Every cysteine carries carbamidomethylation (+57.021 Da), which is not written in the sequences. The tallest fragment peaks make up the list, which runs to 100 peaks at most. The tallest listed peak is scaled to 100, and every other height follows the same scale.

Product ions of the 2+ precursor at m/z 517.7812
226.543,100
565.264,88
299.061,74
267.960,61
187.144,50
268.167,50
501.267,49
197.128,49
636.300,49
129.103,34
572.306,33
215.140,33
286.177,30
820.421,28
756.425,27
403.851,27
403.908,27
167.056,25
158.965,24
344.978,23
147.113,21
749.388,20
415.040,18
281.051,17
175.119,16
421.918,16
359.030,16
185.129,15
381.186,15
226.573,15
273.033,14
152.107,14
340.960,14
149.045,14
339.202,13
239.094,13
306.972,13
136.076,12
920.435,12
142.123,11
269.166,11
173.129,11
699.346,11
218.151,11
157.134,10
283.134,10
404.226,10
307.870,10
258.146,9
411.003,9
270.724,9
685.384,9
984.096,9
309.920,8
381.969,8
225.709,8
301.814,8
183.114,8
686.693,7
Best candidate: TLAIELCSK
Posterior probability: 95%
Chemical formula: C44H79N11O15S | Monoisotopic mass: 1033.5478 Da | Bond coverage: 4 of 8 | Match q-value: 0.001 | Residues whose order the peaks leave open: T1-L2, E5-S8
Ions assigned: y1-H2O at 129.103 | y1 at 147.113 | a2 at 187.144 | b2-H2O at 197.128 | b2 at 215.140 | b3-H2O at 268.167 | b3 at 286.177 | y5 at 636.300 | y6 at 749.388 | y7 at 820.421

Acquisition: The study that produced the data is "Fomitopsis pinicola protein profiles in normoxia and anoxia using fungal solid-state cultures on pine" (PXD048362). Sample origin: Fomitopsis pinicola. Proteolysis: trypsin. Acquisition was done on Orbitrap Exploris 480.